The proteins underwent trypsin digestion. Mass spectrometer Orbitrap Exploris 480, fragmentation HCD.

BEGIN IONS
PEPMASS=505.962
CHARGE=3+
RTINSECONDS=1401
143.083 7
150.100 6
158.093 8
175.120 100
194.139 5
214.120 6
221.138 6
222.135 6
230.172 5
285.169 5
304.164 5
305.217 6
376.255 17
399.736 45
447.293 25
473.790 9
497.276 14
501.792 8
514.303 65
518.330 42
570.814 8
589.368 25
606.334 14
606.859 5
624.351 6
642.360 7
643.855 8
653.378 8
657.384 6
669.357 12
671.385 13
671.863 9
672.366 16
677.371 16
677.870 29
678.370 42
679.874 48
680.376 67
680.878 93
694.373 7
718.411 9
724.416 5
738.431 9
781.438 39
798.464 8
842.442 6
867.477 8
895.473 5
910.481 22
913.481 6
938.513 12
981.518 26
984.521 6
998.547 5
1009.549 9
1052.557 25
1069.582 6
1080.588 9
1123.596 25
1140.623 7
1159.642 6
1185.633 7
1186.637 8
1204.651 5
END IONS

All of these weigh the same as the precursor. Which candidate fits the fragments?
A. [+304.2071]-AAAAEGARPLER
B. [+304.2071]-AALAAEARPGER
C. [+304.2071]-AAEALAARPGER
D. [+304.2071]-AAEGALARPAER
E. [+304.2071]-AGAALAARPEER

Which one? A, [+304.2071]-AAAAEGARPLER. The b and y ion matches total 17 for A, 9 for B, 9 for C, 9 for D and 7 for E.

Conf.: high
Peaks accounted for: 143.083 internal AA, 158.093 y1-NH3, 175.120 y1, 214.120 internal AAA, 285.169 internal GAR, 304.164 y2, 305.217 intact tag, 376.255 b1, 399.736 y7(2+), 447.293 b2, 497.276 y4-NH3, 501.792 b8(2+), 514.303 y4, 518.330 b3, 570.814 y11(2+), 589.368 b4, 606.859 b10(2+), 653.378 y5-NH3, 671.385 b11(2+), 718.411 b5, 724.416 y6-NH3, 781.438 y7-NH3, 798.464 y7, 910.481 y8-NH3, 981.518 y9-NH3, 998.547 y9, 1052.557 y10-NH3, 1069.582 y10, 1123.596 y11-NH3, 1140.623 y11